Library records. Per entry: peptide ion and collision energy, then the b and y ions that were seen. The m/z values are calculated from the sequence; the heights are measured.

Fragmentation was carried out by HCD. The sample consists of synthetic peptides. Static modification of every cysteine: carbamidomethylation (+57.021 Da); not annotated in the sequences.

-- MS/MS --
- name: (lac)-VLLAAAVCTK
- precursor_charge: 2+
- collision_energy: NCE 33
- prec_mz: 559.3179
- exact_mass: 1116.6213
147.113;12.21 y1+, 172.097;7.97 b1+, 248.160;8.61 y2+, 285.181;100.00 b2+
398.265;34.94 b3+, 469.302;15.34 b4+, 540.339;6.93 b5+, 611.376;2.61 b6+

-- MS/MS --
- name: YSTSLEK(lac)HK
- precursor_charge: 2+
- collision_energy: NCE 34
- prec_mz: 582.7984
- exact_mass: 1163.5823
147.113;85.35 y1+, 251.103;34.33 b2+, 284.172;47.90 y2+, 363.711;28.32 y5++
484.288;31.32 y3+, 501.267;38.28 y8++, 613.330;49.49 y4+, 726.414;66.75 y5+
813.446;100.00 y6+, 914.494;89.26 y7+, 1001.526;79.15 y8+

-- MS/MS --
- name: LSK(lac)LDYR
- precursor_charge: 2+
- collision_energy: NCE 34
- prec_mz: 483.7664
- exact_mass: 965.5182
175.119;41.24 y1+, 201.123;15.44 b2+, 338.182;100.00 y2+, 383.708;5.56 y5++
401.239;3.33 b3+, 453.209;18.73 y3+, 566.293;27.20 y4+, 766.409;32.64 y5+
853.441;73.58 y6+

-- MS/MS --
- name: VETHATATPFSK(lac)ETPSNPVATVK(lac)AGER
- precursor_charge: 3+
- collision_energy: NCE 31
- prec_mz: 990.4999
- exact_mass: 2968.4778
175.119;56.54 y1+, 181.095;3.23 y3++, 229.118;10.50 b2+, 304.162;7.34 y2+
330.166;13.38 b3+, 361.183;7.98 y3+, 406.201;1.02 b8++, 432.220;37.30 y4+
467.225;6.92 b4+, 538.262;9.93 b5+, 550.309;10.97 y10++, 607.330;0.91 y11++
632.336;34.11 y5+, 639.310;13.68 b6+, 671.836;2.42 b12++, 699.373;33.03 y13++
710.347;17.14 b7+, 731.405;30.40 y6+, 749.897;11.81 y14++, 811.394;60.79 b8+
832.452;40.62 y7+, 835.407;3.26 b15++, 903.489;40.41 y8+, 908.447;1.57 b9+
914.476;3.71 y16++, 935.945;4.17 b17++, 957.992;5.70 y17++, 984.471;1.42 b18++
1002.558;14.95 y9+, 1055.516;24.49 b10+, 1099.611;100.00 y10+, 1142.548;14.55 b11+
1169.582;3.60 b22++, 1213.654;18.65 y11+, 1300.686;13.11 y12+, 1333.669;1.86 b25++
1397.738;56.59 y13+, 1572.754;1.87 b14+, 1627.829;10.36 y15+, 1756.839;2.25 b16+
1827.945;1.23 y16+

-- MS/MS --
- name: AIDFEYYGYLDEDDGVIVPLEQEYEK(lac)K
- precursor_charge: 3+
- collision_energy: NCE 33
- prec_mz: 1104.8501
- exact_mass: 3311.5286
147.113;10.46 y1+, 300.155;15.72 b3+, 347.229;21.47 y2+, 618.311;18.70 y9++
639.335;11.92 y4+, 1025.479;14.62 y7+, 1096.036;25.27 y18++, 1138.563;9.13 y8+
1235.615;100.00 y9+, 1334.684;15.42 y10+, 1447.768;14.17 y11+

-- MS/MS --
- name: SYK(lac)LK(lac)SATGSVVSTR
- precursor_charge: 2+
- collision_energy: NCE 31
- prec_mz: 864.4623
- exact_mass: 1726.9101
175.119;100.00 y1+, 251.103;11.22 b2+, 363.199;22.16 y3+, 451.219;91.31 b3+
462.267;7.16 y4+, 561.336;12.17 y5+, 564.303;13.79 b4+, 582.815;3.11 y11++
584.298;9.76 b10++, 648.367;3.55 y6+, 705.389;35.99 y7+, 739.415;3.45 y13++
764.419;3.08 b5+, 806.437;29.71 y8+, 851.451;6.33 b6+, 877.474;37.55 y9+
964.506;68.36 y10+, 1023.536;13.84 b8+, 1164.622;62.55 y11+, 1167.589;1.31 b10+
1277.706;34.13 y12+

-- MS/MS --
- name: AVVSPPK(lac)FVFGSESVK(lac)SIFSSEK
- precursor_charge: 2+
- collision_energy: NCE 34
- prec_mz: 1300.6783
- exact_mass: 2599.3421
147.113;13.62 y1+, 171.113;42.43 b2+, 270.181;39.21 b3+, 450.219;21.34 y4+
597.288;29.32 y5+, 710.372;14.99 y6+, 797.404;34.03 y7+, 997.520;17.35 y8+
1122.575;100.00 y19++, 1183.620;18.98 y10+, 1456.717;31.71 y13+, 1603.785;33.86 y14+
1849.922;12.76 y16+

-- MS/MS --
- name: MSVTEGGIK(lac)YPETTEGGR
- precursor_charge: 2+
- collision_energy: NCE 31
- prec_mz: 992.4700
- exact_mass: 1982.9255
175.119;8.50 y1+, 219.080;8.04 b2+, 232.140;2.39 y2+, 289.162;17.37 y3+
318.148;5.92 b3+, 418.204;5.44 y4+, 419.196;21.01 b4+, 519.252;22.91 y5+
548.238;6.44 b5+, 618.302;4.15 b11++, 620.300;16.98 y6+, 662.281;2.81 b7+
775.365;4.52 b8+, 783.376;5.71 y14++, 833.900;3.61 y15++, 846.395;100.00 y8+
905.414;7.51 b17++, 1009.458;51.76 y9+, 1209.575;38.13 y10+, 1322.659;13.15 y11+
1379.680;6.68 y12+, 1436.702;28.69 y13+, 1565.744;2.98 y14+, 1566.736;7.09 b14+
1666.792;1.65 y15+

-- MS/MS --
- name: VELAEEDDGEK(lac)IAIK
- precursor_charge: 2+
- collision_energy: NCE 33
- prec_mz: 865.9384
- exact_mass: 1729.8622
147.113;18.27 y1+, 229.118;100.00 b2+, 260.197;6.67 y2+, 331.234;28.27 y3+
342.202;29.86 b3+, 413.239;13.26 b4+, 444.318;12.72 y4+, 644.434;12.43 y5+
830.498;17.60 y7+, 945.525;14.03 y8+, 1060.552;33.28 y9+, 1189.595;30.00 y10+
1318.637;31.10 y11+, 1389.674;29.37 y12+, 1502.758;14.71 y13+

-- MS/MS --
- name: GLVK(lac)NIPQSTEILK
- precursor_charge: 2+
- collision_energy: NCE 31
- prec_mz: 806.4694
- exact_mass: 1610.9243
147.113;14.81 y1+, 171.113;21.37 b2+, 260.197;7.97 y2+, 270.181;11.23 b3+
373.281;4.86 y3+, 458.261;2.25 y8++, 470.297;10.63 b4+, 502.324;5.11 y4+
555.811;0.49 b10++, 584.340;5.61 b5+, 603.371;4.20 y5+, 671.882;1.17 y11++
690.403;8.97 y6+, 697.424;10.47 b6+, 721.417;0.11 y12++, 818.462;3.99 y7+
915.515;100.00 y8+, 922.536;0.15 b8+, 1028.599;6.54 y9+, 1142.642;0.88 y10+

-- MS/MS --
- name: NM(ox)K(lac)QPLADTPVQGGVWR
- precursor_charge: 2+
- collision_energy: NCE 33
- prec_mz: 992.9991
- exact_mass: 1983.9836
175.119;50.05 y1+, 262.086;29.13 b2+, 462.202;25.73 b3+, 574.310;9.80 y5+
590.260;7.40 b4+, 898.489;27.91 y8+, 999.537;34.69 y9+, 1114.564;21.51 y10+
1185.601;17.31 y11+, 1298.685;14.53 y12+, 1395.738;100.00 y13+, 1523.797;13.15 y14+